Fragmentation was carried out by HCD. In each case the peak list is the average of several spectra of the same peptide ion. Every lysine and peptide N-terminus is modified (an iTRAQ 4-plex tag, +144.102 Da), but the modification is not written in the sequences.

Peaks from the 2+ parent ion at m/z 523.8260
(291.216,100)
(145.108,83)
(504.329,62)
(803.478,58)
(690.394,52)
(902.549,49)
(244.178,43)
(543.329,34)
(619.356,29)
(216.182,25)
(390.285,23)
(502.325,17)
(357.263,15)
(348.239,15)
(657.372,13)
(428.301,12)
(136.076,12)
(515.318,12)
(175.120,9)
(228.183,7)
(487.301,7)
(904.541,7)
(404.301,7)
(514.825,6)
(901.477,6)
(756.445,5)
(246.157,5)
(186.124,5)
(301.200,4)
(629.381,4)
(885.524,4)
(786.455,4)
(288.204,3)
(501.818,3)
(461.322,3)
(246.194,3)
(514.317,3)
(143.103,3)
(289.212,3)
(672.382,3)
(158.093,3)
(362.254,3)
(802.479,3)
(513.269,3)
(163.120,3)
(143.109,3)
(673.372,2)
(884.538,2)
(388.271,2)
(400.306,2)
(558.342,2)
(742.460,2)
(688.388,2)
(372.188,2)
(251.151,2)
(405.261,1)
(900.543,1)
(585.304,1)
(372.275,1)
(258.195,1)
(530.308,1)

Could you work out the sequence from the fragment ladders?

Precursor record: m/z 523.8260 | charge 2+ | neutral mass 1045.637 Da.

y ions read from the C-terminal end; the starting point is water plus a proton (19.018):
y1 291.216: +272.198 = K(+144.10)
y2 390.285: +99.069 = V
y3 504.329: +114.044 = N
y4 619.356: +115.027 = D
y5 690.394: +71.038 = A
y6 803.478: +113.084 = L/I
From: last y ion; to: whole peptide (MH+); difference: 243.17 = V with the terminal +144.10

b ions, from the N-terminus, starting at a proton (1.007):
b1 244.178: +243.171 = V with the terminal +144.10
b2 357.263: +113.085 = L/I
b3 428.301: +71.038 = A
b4 543.329: +115.028 = D
b5 657.372: +114.043 = N
b6 756.445: +99.073 = V
Subtract the last b ion from the whole peptide (MH+, less water): 272.19 = K(+144.10)

Peptide matched to the spectrum: VIADNVK, computed mass 1045.638 Da. Telling L from I takes more than these masses.

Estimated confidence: very strong, 99%
Labelled peaks: 291.216 = y1+, 390.285 = y2+, 504.329 = y3+, 619.356 = y4+, 690.394 = y5+, 803.478 = y6+, 244.178 = b1+, 357.263 = b2+, 428.301 = b3+, 543.329 = b4+, 657.372 = b5+, 756.445 = b6+, 372.275 = y2-H2O+, 487.301 = y3-NH3+, 672.382 = y5-H2O+, 673.372 = y5-NH3+, 786.455 = y6-NH3+, 216.182 = a1+, 400.306 = a3+, 629.381 = a5+, 514.825 = precursor-H2O++, 515.318 = precursor-NH3++, 145.108 = whole tag